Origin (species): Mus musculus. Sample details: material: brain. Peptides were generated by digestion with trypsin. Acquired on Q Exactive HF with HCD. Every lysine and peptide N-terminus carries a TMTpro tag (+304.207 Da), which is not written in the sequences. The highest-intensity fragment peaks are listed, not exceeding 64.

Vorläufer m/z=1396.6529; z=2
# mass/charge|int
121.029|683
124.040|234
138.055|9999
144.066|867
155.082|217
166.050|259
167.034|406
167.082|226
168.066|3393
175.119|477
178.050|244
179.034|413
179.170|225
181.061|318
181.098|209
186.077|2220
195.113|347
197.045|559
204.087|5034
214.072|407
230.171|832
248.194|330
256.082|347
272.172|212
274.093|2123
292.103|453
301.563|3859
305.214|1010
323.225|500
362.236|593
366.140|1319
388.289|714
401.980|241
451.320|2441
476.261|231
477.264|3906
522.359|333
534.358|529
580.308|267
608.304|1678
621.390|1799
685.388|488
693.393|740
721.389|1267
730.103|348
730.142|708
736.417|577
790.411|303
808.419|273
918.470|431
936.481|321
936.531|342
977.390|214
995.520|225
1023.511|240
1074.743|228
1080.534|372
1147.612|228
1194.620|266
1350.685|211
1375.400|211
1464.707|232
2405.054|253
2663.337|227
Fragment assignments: 451.320 is y1, 685.388 is y3, 362.236 is b1, 477.264 is b2, 608.304 is b3, 721.389 is b4, 808.419 is b5, 936.481 is b6, 1023.511 is b7, 1080.534 is b8, 534.358 is y2-CH4SO, 621.390 is y3-CH4SO, 736.417 is y4-CH4SO, 790.411 is b5-H2O, 918.470 is b6-H2O, 1464.707 is b12-NH3, 580.308 is a3, 693.393 is a4, 995.520 is a7, 305.214 is tag ion
Match: GDMISQSGLSNSTES[Phospho]LDSM[Oxidation]K with an M+1 precursor (0.35) / GDMISQSGLS[Phospho]N[Deamidated]STESLDSM[Oxidation]K (0.25) / GDMISQSGLSNST[Phospho]ESLDSM[Oxidation]K with an M+1 precursor (0.15) / GDMISQSGLS[Phospho]NSTESLDSM[Oxidation]K with an M+1 precursor (0.10)
Organism: Mus musculus